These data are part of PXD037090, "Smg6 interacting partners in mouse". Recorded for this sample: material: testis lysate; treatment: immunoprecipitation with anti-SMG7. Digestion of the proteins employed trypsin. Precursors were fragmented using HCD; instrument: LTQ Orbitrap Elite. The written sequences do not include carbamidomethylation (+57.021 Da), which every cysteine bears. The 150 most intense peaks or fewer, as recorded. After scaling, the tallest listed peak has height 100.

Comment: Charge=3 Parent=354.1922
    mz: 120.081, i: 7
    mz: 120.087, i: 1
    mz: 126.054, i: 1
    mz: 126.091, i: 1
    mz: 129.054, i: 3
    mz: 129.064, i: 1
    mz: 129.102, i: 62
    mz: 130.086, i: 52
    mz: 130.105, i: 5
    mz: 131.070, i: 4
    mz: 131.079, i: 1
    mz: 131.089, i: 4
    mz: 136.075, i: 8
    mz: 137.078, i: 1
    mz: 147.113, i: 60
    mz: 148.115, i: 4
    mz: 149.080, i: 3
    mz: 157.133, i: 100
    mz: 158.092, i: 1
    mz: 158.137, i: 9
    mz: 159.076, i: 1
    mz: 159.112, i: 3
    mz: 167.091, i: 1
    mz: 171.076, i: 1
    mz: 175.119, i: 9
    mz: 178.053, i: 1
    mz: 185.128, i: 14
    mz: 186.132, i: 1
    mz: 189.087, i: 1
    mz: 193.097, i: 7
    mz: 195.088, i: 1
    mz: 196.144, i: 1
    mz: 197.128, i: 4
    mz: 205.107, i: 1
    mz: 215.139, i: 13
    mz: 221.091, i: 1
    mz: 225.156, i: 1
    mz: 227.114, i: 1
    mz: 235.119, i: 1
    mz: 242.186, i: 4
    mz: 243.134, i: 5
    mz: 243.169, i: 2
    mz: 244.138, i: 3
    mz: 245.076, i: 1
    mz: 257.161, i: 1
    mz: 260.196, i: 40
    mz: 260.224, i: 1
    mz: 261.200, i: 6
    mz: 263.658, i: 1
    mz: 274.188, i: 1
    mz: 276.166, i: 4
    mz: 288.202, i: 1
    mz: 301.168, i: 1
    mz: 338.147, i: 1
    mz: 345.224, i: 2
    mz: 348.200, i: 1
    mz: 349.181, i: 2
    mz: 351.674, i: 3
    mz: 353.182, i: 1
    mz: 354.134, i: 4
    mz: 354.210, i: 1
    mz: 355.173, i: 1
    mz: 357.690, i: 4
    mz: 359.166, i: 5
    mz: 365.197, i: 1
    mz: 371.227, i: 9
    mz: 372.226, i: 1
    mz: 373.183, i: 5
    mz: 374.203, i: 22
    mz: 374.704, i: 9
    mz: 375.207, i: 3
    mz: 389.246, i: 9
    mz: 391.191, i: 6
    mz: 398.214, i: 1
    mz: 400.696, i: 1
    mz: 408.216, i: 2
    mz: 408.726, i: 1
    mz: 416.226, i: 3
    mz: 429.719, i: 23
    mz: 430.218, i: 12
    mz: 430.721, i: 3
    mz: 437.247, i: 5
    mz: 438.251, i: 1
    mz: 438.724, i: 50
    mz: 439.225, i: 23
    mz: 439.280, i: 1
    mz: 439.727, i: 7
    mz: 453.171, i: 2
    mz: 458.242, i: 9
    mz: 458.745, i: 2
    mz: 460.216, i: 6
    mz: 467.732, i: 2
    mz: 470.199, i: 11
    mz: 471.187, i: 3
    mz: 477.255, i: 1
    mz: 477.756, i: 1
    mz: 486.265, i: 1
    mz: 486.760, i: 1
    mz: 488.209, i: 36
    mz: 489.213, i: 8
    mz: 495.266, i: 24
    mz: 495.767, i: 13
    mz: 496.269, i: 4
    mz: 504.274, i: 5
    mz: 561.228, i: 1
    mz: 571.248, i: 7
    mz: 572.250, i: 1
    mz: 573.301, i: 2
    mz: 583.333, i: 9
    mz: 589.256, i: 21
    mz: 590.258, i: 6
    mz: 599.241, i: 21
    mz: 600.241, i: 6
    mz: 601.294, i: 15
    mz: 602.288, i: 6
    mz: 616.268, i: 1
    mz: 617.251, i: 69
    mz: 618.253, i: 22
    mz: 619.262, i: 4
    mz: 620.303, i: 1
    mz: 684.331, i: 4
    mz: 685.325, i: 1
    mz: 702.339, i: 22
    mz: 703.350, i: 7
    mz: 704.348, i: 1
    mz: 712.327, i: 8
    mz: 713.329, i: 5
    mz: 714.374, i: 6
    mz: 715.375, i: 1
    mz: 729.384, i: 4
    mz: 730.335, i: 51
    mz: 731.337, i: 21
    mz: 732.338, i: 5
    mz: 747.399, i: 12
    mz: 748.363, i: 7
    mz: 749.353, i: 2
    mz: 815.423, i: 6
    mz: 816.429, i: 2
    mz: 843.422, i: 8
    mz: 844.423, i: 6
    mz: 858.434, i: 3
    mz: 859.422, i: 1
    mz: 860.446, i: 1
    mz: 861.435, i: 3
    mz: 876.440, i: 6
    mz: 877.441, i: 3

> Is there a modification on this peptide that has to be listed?
Nope.

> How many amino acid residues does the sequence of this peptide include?
9 residues in total.

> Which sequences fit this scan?
- ALESRDELK (0.99)

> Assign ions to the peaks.
147.113 y1, 260.196 y2, 747.399 y6, 374.203 y6^2, 876.440 y7, 438.724 y7^2, 495.266 y8^2, 185.128 b2, 129.102 y1-18, 130.086 y1-17, 242.186 y2-18, 243.169 y2-17, 371.227 y3-18, 729.384 y6-18, 365.197 y6-18^2, 858.434 y7-18, 859.422 y7-17, 429.719 y7-18^2, 486.265 y8-18^2, 157.133 a2, 215.139 int. LE-28, 243.134 int. LE, 245.076 int. DE, 355.173 int. ESR-18, 359.166 int. SRD, 373.183 int. ESR, 488.209 int. ESRD, 130.105 y1-18+i, 148.115 y1+i, 158.137 a2+i, 186.132 b2+i, 261.200 y2+i, 374.704 y6^2+i, 375.207 y6^2+2i, 430.218 y7-18^2+i, 430.721 y7-18^2+2i, 439.225 y7^2+i, 439.727 y7^2+2i, 489.213 int. ESRD+i, 495.767 y8^2+i, 496.269 y8^2+2i, 877.441 y7+i

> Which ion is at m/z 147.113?
You are looking at y1 at m/z 147.113, which corresponds to the last residue (K), charge 1+.

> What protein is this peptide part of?
Nonsense-mediated mRNA decay factor SMG7 (Smg7, Q5RJH6), residues 233 to 241.